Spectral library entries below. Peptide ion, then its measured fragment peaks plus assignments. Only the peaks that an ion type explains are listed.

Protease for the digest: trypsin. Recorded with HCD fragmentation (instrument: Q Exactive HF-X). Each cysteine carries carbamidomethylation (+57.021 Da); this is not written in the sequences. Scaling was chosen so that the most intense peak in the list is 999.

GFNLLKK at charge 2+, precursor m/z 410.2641
120.083 | 756 "imm F"
129.104 | 366 "y1-H2O"
130.088 | 120 "y1-NH3"
147.115 | 198 "y1"
177.105 | 999 "a2"
199.184 | 14 "internal-LL-CO"
200.142 | 60 "internal-NL-CO"
205.100 | 178 "b2"
227.178 | 12 "internal-LL"
228.138 | 95 "internal-NL"
242.190 | 121 "internal-LK"
257.201 | 39 "y2-H2O"
258.184 | 10 "y2-NH3"
262.122 | 26 "internal-FN"
275.212 | 180 "y2"
299.704 | 20 "y5-NH3^2"
308.217 | 45 "y5^2"
319.145 | 128 "b3"
341.223 | 90 "internal-NLL"
370.287 | 14 "y3-H2O"
373.240 | 29 "y6-NH3^2"
381.752 | 68 "y6^2"
388.298 | 127 "y3"
401.753 | 19 "precursor-NH3^2"
404.235 | 35 "a4"
432.232 | 49 "b4"
501.383 | 128 "y4"
598.401 | 115 "y5-NH3"
615.428 | 388 "y5"
Conf.: 99%

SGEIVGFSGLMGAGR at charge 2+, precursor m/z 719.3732
102.057 | 84 "imm E"
104.055 | 53 "imm M"
117.067 | 22 "a2"
120.083 | 58 "imm F"
145.063 | 169 "b2"
175.122 | 62 "y1"
185.167 | 70 "internal-IV-CO"
187.074 | 50 "internal-GE"
213.163 | 40 "internal-IV"
215.142 | 42 "internal-EI-CO"
217.140 | 140 "internal-LM-CO"
232.144 | 48 "y2"
243.137 | 96 "internal-EI"
245.135 | 32 "internal-LM"
246.112 | 47 "a3"
256.096 | 25 "b3-H2O"
258.148 | 23 "internal-SGL"
274.107 | 945 "b3"
300.161 | 58 "internal-GEI"
302.158 | 31 "internal-GLM"
303.185 | 20 "y3"
359.198 | 171 "a4"
369.182 | 41 "b4-H2O"
387.193 | 364 "b4"
458.268 | 67 "a5"
468.253 | 25 "b5-H2O"
486.263 | 69 "b5"
491.246 | 93 "y5"
515.293 | 25 "a6"
525.272 | 21 "b6-H2O"
543.284 | 24 "b6"
604.336 | 29 "y6"
661.354 | 159 "y7"
748.387 | 316 "y8"
895.458 | 180 "y9"
952.481 | 999 "y10"
1051.550 | 490 "y11"
1164.626 | 56 "y12"
Conf.: 99%

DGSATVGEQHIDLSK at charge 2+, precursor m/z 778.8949
129.104 | 127 "y1-H2O"
130.088 | 79 "y1-NH3"
145.063 | 28 "a2"
147.115 | 180 "y1"
173.058 | 90 "b2"
173.094 | 39 "internal-AT"
173.131 | 58 "internal-TV-CO"
201.126 | 39 "internal-TV"
216.137 | 52 "y2-H2O"
232.096 | 65 "a3"
234.148 | 318 "y2"
242.081 | 316 "b3-H2O"
260.091 | 291 "b3"
313.119 | 277 "b4-H2O"
331.129 | 115 "b4"
347.234 | 197 "y3"
404.181 | 33 "a5"
414.167 | 493 "b5-H2O"
432.179 | 219 "b5"
452.195 | 40 "internal-GEQH"
462.262 | 295 "y4"
503.255 | 24 "a6"
513.238 | 238 "b6-H2O"
513.773 | 86 "y9^2"
531.249 | 42 "b6"
563.307 | 103 "y10^2"
570.256 | 32 "b7-H2O"
575.349 | 126 "y5"
613.831 | 163 "y11^2"
640.349 | 25 "y12-H2O^2"
649.351 | 105 "y12^2"
683.861 | 28 "y13-H2O^2"
692.867 | 49 "y13^2"
699.299 | 26 "b8-H2O"
712.407 | 209 "y6"
721.378 | 69 "y14^2"
769.886 | 151 "precursor-H2O^2"
822.454 | 32 "y7-H2O"
823.445 | 71 "y7-NH3"
840.471 | 95 "y7"
951.502 | 25 "y8-H2O"
969.516 | 104 "y8"
982.437 | 68 "b10"
1008.525 | 65 "y9-H2O"
1026.536 | 999 "y9"
1095.518 | 66 "b11"
1107.590 | 23 "y10-H2O"
1125.606 | 356 "y10"
1210.552 | 84 "b12"
1226.655 | 239 "y11"
1297.688 | 51 "y12"
1323.631 | 60 "b13"
1410.672 | 25 "b14"
Conf.: 99%

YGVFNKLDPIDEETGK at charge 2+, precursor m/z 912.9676
120.083 | 234 "imm F"
129.104 | 319 "y1-H2O"
130.088 | 94 "y1-NH3"
136.078 | 70 "imm Y"
147.115 | 205 "y1"
186.126 | 68 "y2-H2O"
204.137 | 252 "y2"
221.095 | 170 "b2"
243.149 | 114 "internal-NK"
262.122 | 65 "internal-FN"
305.186 | 378 "y3"
320.164 | 334 "b3"
390.219 | 69 "internal-FNK"
434.230 | 149 "y4"
563.274 | 297 "y5"
581.279 | 84 "b5"
678.303 | 174 "y6"
679.852 | 67 "y12^2"
692.344 | 72 "b6-NH3"
709.376 | 107 "b6"
753.386 | 260 "y13^2"
804.447 | 75 "b7-H2O"
822.462 | 271 "b7"
831.434 | 87 "y15^2"
888.442 | 999 "y8"
903.956 | 264 "precursor-H2O^2"
904.453 | 466 "precursor-NH3^2"
920.465 | 92 "b8-NH3"
937.489 | 607 "b8"
1003.471 | 415 "y9"
1116.556 | 453 "y10"
1244.661 | 167 "y11"
1262.648 | 105 "b11"
1358.702 | 170 "y12"
1520.735 | 61 "b13"
Conf.: 99%

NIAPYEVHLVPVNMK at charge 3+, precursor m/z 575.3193
102.057 | 90 "imm E"
110.073 | 110 "imm H"
129.104 | 198 "y1-H2O"
130.088 | 40 "y1-NH3"
136.078 | 143 "imm Y"
147.115 | 73 "y1"
200.142 | 999 "a2"
211.111 | 43 "b2-NH3"
228.137 | 351 "b2"
278.157 | 86 "y2"
282.148 | 41 "b3-NH3"
299.176 | 102 "b3"
311.176 | 83 "internal-PVN"
350.222 | 42 "internal-VHL"
390.171 | 127 "internal-PYE"
392.203 | 98 "y3"
410.243 | 35 "internal-VPVN"
469.275 | 66 "y8^2"
475.928 | 44 "y12^3"
489.241 | 51 "internal-PYEV"
571.299 | 38 "y5-NH3"
583.331 | 39 "y10^2"
588.325 | 470 "y5"
664.867 | 53 "y11^2"
687.396 | 138 "y6"
713.391 | 255 "y12^2"
739.385 | 74 "internal-PYEVHL"
739.902 | 36 "y13-H2O^2"
748.911 | 229 "y13^2"
800.481 | 115 "y7"
937.540 | 173 "y8"
1036.620 | 47 "y9"
Conf.: 99%